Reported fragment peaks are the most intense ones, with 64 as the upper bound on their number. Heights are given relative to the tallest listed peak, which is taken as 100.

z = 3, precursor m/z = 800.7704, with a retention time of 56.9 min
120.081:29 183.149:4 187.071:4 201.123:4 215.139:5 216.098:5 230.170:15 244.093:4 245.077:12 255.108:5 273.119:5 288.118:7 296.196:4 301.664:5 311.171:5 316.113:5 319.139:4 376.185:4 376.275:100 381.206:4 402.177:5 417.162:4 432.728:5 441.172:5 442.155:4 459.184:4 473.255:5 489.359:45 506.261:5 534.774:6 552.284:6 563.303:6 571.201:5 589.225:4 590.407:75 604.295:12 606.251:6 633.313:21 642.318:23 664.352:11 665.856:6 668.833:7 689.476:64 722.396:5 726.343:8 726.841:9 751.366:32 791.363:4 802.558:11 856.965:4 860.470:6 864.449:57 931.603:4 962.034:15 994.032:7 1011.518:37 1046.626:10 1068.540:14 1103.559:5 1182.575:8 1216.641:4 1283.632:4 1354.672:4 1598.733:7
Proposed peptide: [+229.1629]-ENMFLFGNTADEIVTLK[+229.1629]
P(correct): 99%
Mass error: +3.4 ppm
Bond coverage: 15 of 16
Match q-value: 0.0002
Protein match: Alpha-1,4 glucan phosphorylase (DQK91_00720, A0A6P1ZKK9)
Neutral mass: 2399.289 Da
Order not shown by the fragments: E1-N2
Assignments:
120.081 29 F immonium
183.149 4 unknown
187.071 4 AD internal
201.123 4 VT internal
215.139 5 TL internal
216.098 5 NT internal
230.170 15 intact tag
244.093 4 unknown
245.077 12 DE internal
255.108 5 GNT-H2O internal
273.119 5 GNT internal
288.118 7 TAD internal
296.196 4 unknown
301.664 5 unknown
311.171 5 unknown
316.113 5 ADE internal
319.139 4 FGN internal
376.185 4 unknown
376.275 100 y1+
381.206 4 unknown
402.177 5 unknown
417.162 4 TADE internal
432.728 5 unknown
441.172 5 unknown
442.155 4 unknown
459.184 4 unknown
473.255 5 b2+
489.359 45 y2+
506.261 5 unknown
534.774 6 unknown
552.284 6 unknown
563.303 6 unknown
571.201 5 unknown
589.225 4 unknown
590.407 75 y3+
604.295 12 b3+
606.251 6 unknown
633.313 21 unknown
642.318 23 unknown
664.352 11 unknown
665.856 6 unknown
668.833 7 unknown
689.476 64 y4+
722.396 5 unknown
726.343 8 unknown
726.841 9 unknown
751.366 32 b4+
791.363 4 unknown
802.558 11 y5+
856.965 4 unknown
860.470 6 unknown
864.449 57 b5+
931.603 4 y6+
962.034 15 unknown
994.032 7 unknown
1011.518 37 b6+
1046.626 10 y7+
1068.540 14 b7+
1103.559 5 unknown
1182.575 8 b8+
1216.641 4 unknown
1283.632 4 b9+
1354.672 4 b10+
1598.733 7 b12+

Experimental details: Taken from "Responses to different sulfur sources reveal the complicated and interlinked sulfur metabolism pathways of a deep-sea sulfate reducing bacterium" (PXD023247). This one is from Oceanidesulfovibrio marinus. Experimental condition: run type: fraction series; strain: CS1; material: cells. Proteins were digested with trypsin. MS/MS on Q Exactive Plus, fragmentation by HCD.